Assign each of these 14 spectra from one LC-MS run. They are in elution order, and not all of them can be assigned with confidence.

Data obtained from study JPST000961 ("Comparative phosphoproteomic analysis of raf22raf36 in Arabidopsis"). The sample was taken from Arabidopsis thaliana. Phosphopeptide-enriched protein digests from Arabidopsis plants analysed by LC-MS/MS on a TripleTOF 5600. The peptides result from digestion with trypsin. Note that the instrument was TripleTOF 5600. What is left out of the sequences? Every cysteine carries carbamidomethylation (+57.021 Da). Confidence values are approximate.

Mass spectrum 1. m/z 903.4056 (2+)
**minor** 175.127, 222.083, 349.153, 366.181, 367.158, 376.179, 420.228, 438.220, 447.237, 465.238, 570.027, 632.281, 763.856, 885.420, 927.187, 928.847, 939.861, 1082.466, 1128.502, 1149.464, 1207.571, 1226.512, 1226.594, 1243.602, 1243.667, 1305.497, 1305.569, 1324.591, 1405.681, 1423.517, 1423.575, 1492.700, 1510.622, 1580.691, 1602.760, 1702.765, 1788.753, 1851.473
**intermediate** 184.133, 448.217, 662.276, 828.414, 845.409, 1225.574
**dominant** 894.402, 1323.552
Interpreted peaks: y7 (828.414); y9 +SS(ph) (1082.466); y11 +GS (1226.512); y12 +P (1323.552); y12(2+) (662.276); y15 +ASV (1580.691); y12-H3PO4 (1225.574); y12-H2O (1305.569); b4-H2O (366.181); b4-NH3 (367.158); b5-H2O (465.238); prec-H2O(2+) (894.402)
Best candidate: QPASVPGSSS(ph)PVENVDR [0.70] / QPASVPGSS(ph)SPVENVDR [0.15] / none of these [0.15]
The doubt is over which residue is modified.

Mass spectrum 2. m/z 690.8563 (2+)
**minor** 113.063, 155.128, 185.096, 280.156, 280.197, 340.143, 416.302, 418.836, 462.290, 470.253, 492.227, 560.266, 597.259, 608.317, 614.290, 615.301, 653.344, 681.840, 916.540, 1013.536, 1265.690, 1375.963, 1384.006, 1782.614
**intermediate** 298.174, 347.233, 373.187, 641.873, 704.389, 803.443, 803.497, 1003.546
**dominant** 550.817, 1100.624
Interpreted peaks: y3 +SLK (347.233); y6 +ELD (704.389); y7 +V (803.443); y8 +I (916.540); y10 +PS (1100.624); y10(2+) (550.817); prec-H3PO4(2+) (641.873); prec-H2O(2+) (681.840)
Best candidate: S(ph)IPSIVELDSLK [0.90]
Formula: C58H102N13O23P
Error: +2.3 ppm

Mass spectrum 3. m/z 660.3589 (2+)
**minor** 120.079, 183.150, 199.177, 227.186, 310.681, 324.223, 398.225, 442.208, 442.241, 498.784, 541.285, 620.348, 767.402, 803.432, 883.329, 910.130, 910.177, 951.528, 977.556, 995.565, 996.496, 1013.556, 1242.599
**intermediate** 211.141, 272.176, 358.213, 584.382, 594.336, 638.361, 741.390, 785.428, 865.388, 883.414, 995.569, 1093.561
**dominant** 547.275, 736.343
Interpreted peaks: y2 +PR (272.176); y6 (736.343); y7 +F (883.414); y7(2+) (442.208); y8 +L (996.496); y9 +P (1093.561); y9(2+) (547.275); b3 +LLP (324.223); b5 +LF (584.382); y4-H3PO4 (442.241); y6-H3PO4 (638.361); y7-H3PO4 (785.428); y7-H2O (865.388); y9-H3PO4 (995.569); a2 (199.177); internal-PLF (358.213); immonium F (120.079)
Best candidate: LLPLFPVTS(ph)PR [0.90] / LLPLFPVT(ph)SPR [0.05]
The doubt is over which residue is modified.
Formula: C60H99N14O17P
Error: -1.3 ppm

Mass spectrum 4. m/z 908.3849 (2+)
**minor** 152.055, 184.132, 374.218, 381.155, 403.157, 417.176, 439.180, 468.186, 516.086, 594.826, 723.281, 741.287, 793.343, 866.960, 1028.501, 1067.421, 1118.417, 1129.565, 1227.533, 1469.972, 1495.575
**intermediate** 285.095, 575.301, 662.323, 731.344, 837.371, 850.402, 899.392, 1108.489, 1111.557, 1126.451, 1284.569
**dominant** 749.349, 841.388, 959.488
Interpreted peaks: y4 (374.218); y7 +SSN (662.323); y8 +S (749.349); y10 +PI (959.488); y12 +TS(ph) (1227.533); y13 +G (1284.569); y15(2+) +WD (793.343); b3 +ETW (417.176); b9 (1067.421); y8-H2O (731.344); y11-H3PO4 (1028.501); y11-H2O (1108.489); y12-H3PO4 (1129.565); b14-H2O (1495.575); prec-H2O(2+) (899.392)
Best candidate: ETWDGTS(ph)PISSSNAGAR [0.98]
Formula: C71H111N22O32P
Error: +4.4 ppm

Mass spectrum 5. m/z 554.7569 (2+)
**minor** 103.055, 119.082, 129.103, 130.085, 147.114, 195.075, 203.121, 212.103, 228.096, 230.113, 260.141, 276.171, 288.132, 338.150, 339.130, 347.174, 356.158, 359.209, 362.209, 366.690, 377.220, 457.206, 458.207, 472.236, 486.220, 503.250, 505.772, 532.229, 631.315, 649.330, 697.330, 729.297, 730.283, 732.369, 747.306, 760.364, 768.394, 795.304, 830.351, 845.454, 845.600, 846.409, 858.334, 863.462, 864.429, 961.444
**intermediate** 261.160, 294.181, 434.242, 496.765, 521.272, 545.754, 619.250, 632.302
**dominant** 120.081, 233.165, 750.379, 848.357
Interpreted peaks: y1 +K (147.114); y2 +F (294.181); y5 +SGT(ph) (619.250); y6 +Q (747.306); y7 +T (848.357); y8 +L (961.444); b2 +FL (261.160); b3 +T (362.209); y1-H2O (129.103); y1-NH3 (130.085); y2-H2O (276.171); y3-H3PO4 (377.220); y4-H3PO4 (434.242); y5-H3PO4 (521.272); y6-H3PO4 (649.330); y6-H2O (729.297); y6-NH3 (730.283); y7-H3PO4 (750.379); y7-H2O (830.351); y8-H3PO4 (863.462); b8-H3PO4 (864.429); a2 (233.165); prec-H3PO4(2+) (505.772); prec-H2O(2+) (545.754); internal-TQ-H2O (212.103); internal-TQ (230.113); immonium F (120.081)
Best candidate: FLTQSGT(ph)FK [0.98]
Formula: C48H74N11O17P
Error: -0.8 ppm

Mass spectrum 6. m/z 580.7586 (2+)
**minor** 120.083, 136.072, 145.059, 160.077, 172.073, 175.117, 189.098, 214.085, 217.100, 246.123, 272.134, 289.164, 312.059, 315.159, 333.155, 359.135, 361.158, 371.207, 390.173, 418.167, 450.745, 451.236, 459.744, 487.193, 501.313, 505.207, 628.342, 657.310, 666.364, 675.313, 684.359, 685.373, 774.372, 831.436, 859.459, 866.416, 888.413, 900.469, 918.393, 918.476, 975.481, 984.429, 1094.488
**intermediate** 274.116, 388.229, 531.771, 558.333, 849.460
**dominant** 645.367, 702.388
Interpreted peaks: y1 +R (175.117); y2 +N (289.164); y3 +V (388.229); y4 +L (501.313); y5 +G (558.333); y6 +S (645.367); y7 +G (702.388); y8 +F (849.460); b2 +SG (145.059); b3 +S(ph) (312.059); y2-NH3 (272.134); y3-NH3 (371.207); y6-NH3 (628.342); y7-NH3 (685.373); y8-H2O (831.436); y9-H3PO4 (918.476); y9-H3PO4(2+) (459.744); b3-H3PO4 (214.085); b5-H3PO4 (418.167); b6-H3PO4 (505.207); b8-H3PO4 (675.313); b9-H3PO4 (774.372); b10-H3PO4 (888.413); prec-H3PO4(2+) (531.771); immonium F (120.083)
Best candidate: SGS(ph)FGSGLVNR [0.98]
Formula: C45H74N15O19P
Error: +0.3 ppm

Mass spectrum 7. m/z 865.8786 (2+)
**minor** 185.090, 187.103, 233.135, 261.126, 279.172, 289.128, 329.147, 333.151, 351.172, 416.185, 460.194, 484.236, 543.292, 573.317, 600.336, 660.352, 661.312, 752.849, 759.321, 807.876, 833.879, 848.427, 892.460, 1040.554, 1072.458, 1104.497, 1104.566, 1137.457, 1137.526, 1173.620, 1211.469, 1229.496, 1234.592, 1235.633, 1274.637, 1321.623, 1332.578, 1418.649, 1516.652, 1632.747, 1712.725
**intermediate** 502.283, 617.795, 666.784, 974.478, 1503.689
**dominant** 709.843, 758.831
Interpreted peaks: y4 (502.283); y5 +A (573.317); y6 +S (660.352); y8 +TS (848.427); y10 +GS(ph) (1072.458); y12 +PY (1332.578); y12(2+) (666.784); y14 +PS (1516.652); y14(2+) (758.831); b12 (1229.496); y2-NH3 (289.128); y10-H3PO4 (974.478); y11-H3PO4 (1137.526); y12-H3PO4 (1234.592); y12-H3PO4(2+) (617.795); y13-H3PO4 (1321.623); y13-H3PO4(2+) (661.312); y14-H3PO4 (1418.649); y14-H3PO4(2+) (709.843); b12-H2O (1211.469); internal-PY (261.126)
Best candidate: DVPSPYGS(ph)TSSAPVMR [0.90]
Formula: C70H112N19O28PS
Error: +2.5 ppm

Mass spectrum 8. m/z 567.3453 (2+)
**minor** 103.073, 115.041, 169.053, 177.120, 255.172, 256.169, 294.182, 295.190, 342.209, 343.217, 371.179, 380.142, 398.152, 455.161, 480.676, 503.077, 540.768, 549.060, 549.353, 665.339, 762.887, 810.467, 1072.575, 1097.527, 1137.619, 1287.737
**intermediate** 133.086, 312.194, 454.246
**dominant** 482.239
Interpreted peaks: none made
Best candidate: unidentified

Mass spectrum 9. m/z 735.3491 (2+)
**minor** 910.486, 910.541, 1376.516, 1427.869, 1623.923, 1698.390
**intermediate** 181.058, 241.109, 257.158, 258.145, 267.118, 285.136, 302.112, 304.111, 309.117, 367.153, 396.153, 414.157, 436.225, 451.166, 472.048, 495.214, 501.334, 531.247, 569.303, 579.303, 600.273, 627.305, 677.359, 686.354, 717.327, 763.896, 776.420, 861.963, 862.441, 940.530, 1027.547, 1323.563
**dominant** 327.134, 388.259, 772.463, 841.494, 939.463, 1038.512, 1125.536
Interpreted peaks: y3 +LQK (388.259); y4 +I (501.334); y7 +PSS (772.463); y8 +S(ph) (939.463); y9 +V (1038.512); y10 +S (1125.536); y11(2+) +Q (627.305); b5 (531.247); b12 (1323.563); y2-H2O (257.158); y2-NH3 (258.145); y8-H3PO4 (841.494); y9-H3PO4 (940.530); b3-H2O (327.134); b4-H2O (414.157); b6-H3PO4 (600.273); prec-H3PO4(2+) (686.354)
Best candidate: ESQSVS(ph)PSSILQK [0.98]
Formula: C58H101N16O26P
Error: +1.8 ppm

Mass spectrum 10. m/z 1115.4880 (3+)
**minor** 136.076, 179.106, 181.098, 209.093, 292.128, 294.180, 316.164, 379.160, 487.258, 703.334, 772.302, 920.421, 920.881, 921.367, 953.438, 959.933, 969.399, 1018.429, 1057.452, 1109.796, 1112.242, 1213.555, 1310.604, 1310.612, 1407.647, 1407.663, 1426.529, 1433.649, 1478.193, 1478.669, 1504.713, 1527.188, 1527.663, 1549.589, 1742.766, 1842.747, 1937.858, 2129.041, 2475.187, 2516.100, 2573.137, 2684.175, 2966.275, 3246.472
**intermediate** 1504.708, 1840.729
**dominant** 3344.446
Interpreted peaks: y4 (487.258); y6 +SE (703.334); y8 +SY (953.438); y10 +PY (1213.555); y11 +P (1310.604); y12 +P (1407.647); y13 +P (1504.708); y16(2+) +REE (959.933); y18 +PI (2129.041); y21 +YGS(ph) (2516.100); y22 +G (2573.137); y25 +TYE (2966.275); y26(2+) +S (1527.188); b2 +YQ (292.128); b3 +S (379.160); b6 +TYE (772.302); b12 (1426.529); b15 +REE (1840.729); b15(2+) (920.881); b16(2+) +P (969.399); y22-H3PO4 (2475.187); y23-H2O (2684.175); y26-H3PO4(2+) (1478.193); b15-H3PO4 (1742.766); b16-H3PO4(2+) (920.421); b18-H2O(2+) (1057.452); prec-NH3(3+) (1109.796); prec (3344.446); immonium Y (136.076)
Best candidate: YQSTYEGYGS(ph)PIREEPPPPYSYSEPQSR [0.80] / YQSTYEGY(ph)GSPIREEPPPPYSYSEPQSR [0.05] / none of these [0.15]
The doubt is over which residue is modified.

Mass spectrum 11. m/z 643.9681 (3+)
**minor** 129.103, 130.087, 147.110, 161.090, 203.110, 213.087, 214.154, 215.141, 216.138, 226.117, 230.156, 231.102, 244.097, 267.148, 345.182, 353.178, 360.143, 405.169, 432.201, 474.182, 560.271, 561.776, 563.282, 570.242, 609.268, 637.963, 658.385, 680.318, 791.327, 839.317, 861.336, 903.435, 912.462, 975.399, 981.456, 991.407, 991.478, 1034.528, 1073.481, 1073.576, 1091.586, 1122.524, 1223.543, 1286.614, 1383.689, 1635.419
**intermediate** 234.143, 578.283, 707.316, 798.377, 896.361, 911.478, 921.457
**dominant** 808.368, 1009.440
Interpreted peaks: y2 +SK (234.143); y5 +ENT (578.283); y6 +E (707.316); y7 +T (808.368); y8 +L (921.457); y9 +L (1034.528); b3 +TKD (345.182); b8 (896.361); b9 +L (1009.440); b10 +L (1122.524); b10(2+) (561.776); y1-H2O (129.103); y1-NH3 (130.087); y2-H2O (216.138); y4-NH3 (432.201); y5-H2O (560.271); y7-NH3 (791.327); y8-H2O (903.435); b8-H3PO4 (798.377); b9-H3PO4 (911.478); b13-H3PO4 (1383.689); prec-H2O(3+) (637.963); internal-LT (215.141); internal-TEE (360.143); internal-TEEN (474.182)
Best candidate: TKDS(ph)PVMGLLTEENTSK [0.90] / T(ph)KDSPVMGLLTEENTSK [0.05]
The doubt is over which residue is modified.
Formula: C77H133N20O33PS
Error: +1.2 ppm

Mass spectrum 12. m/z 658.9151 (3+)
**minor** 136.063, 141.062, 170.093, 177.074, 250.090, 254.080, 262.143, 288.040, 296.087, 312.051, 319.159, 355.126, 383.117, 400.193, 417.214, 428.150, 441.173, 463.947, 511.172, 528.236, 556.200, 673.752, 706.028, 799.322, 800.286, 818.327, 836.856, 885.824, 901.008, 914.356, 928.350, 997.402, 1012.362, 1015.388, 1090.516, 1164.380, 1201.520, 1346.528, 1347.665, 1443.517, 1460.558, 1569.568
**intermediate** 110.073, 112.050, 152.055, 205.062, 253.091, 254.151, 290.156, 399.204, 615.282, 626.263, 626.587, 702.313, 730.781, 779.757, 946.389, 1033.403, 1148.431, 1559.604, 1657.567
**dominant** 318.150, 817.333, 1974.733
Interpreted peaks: y2 +DK (262.143); y3 +H (399.204); y4 +E (528.236); y5 +S (615.282); y6 +S (702.313); y7 +D (817.333); y8 +E (946.389); y9 +S (1033.403); y10 +D (1148.431); y13(2+) +NES(ph) (779.757); y14 +V (1657.567); y15(2+) +L (885.824); y16(2+) +G (914.356); b2 +M(ox)G (205.062); b3 +L (318.150); b4 +V (417.214); y7-H2O (799.322); y8-H2O (928.350); y9-H2O (1015.388); y12-H3PO4(2+) (673.752); y13-H3PO4 (1460.558); y13-H3PO4(2+) (730.781); y14-H3PO4 (1559.604); y15-H3PO4(2+) (836.856); b3-CH4SO (254.151); a3 (290.156); prec-H3PO4(3+) (626.263); prec (1974.733); internal-HD (253.091); internal-SSEH (441.173); immonium H (110.073)
Best candidate: M(ox)GLVNES(ph)DSEDSSEHDK [0.99]
Formula: C73H116N21O39PS
Error: +1.9 ppm

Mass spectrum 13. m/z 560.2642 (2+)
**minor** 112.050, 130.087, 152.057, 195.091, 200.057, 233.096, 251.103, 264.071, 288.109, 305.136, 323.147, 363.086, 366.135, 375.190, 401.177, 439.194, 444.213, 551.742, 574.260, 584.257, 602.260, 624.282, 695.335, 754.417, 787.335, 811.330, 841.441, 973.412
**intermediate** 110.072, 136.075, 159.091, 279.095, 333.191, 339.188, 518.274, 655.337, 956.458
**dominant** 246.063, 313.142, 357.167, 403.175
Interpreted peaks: y2 +WK (333.191); y4 +GQ (518.274); y5 +H (655.337); y7 +SV (841.441); y8 +D (956.458); b2 +YD (279.095); b3 +S (366.135); b5 +VH (602.260); b7 +GQ (787.335); b8 +W (973.412); y1-NH3 (130.087); b5-H2O (584.257); a2 (251.103); a5 (574.260); prec-NH3(2+) (551.742); internal-HGQ (323.147); internal-DSVH (439.194); immonium H (110.072); immonium Y (136.075); immonium W (159.091)
Best candidate: YDSVHGQWK [0.99]
Formula: C51H70N14O15
Error: -0.6 ppm

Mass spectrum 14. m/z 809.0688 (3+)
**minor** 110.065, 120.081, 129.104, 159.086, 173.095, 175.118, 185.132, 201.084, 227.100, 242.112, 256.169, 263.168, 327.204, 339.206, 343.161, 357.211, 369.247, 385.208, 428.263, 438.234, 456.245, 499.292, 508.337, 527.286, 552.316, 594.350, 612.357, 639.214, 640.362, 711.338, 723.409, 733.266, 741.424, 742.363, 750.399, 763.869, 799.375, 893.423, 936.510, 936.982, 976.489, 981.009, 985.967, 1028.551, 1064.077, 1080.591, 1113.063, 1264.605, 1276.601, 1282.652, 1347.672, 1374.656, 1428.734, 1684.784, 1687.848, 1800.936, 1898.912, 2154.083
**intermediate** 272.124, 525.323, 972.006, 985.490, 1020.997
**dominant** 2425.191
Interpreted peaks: y1 +R (175.118); y4 +PPR (525.323); y4(2+) (263.168); y5 +S (612.357); y13(2+) (763.869); y14(2+) +A (799.375); y15 +S (1684.784); y16(2+) +T (893.423); y17 +L (1898.912); y18(2+) +A (985.490); y19(2+) +A (1020.997); y20 +L (2154.083); y21(2+) +A (1113.063); b2 +AE (201.084); b3 +A (272.124); b4 +L (385.208); b5 +A (456.245); b6 +A (527.286); b7 +L (640.362); b8 +T (741.424); y5-H2O (594.350); y10-H3PO4 (1080.591); y13-H3PO4 (1428.734); y14-H3PO4(2+) (750.399); y16-H3PO4 (1687.848); y17-H3PO4 (1800.936); y18-H2O(2+) (976.489); y19-H3PO4(2+) (972.006); y21-H3PO4(2+) (1064.077); b5-H2O (438.234); b8-H2O (723.409); b11-H2O (1028.551); a2 (173.095); a4 (357.211); prec (2425.191); internal-ALAA (327.204); internal-LAAL (369.247); immonium F (120.081)
Best candidate: AEALAALTSAFNSS(ph)PSSKSPPRR [0.40] / AEALAALTSAFNSSPSSKS(ph)PPRR [0.25] / AEALAALTSAFNSSPSS(ph)KSPPRR [0.15] / AEALAALTSAFNSSPS(ph)SKSPPRR [0.15]
The doubt is over which residue is modified.